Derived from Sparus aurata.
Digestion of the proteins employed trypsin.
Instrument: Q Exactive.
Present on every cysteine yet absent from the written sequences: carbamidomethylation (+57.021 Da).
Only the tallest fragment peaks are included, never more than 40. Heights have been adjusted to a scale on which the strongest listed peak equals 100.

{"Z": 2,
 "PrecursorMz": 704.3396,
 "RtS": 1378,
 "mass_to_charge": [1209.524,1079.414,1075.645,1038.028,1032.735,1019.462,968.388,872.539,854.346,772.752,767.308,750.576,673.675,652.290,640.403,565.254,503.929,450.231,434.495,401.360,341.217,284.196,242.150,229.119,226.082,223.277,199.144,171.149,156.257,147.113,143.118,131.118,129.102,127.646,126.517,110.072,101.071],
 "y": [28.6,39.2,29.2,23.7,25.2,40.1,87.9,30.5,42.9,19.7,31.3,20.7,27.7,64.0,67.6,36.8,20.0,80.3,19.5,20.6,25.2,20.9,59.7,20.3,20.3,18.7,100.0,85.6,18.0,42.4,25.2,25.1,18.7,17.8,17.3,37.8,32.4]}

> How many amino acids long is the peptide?
Peptide length = 13 residues.

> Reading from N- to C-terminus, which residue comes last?
Arginine (R)

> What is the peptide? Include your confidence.
* VVLQNSDSN[+0.9840]STSR, probability 98%

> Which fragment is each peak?
101.071: imm(Q) | 171.149: a2+ | 199.144: b2+ | 242.150: internal-LQ | 341.217: internal-VLQ | 450.231: y4+ | 565.254: y5+ | 652.290: y6+ | 767.308: y7+ | 854.346: y8+ | 968.388: y9+ | 1079.414: y10-NH3+ | 1209.524: y11+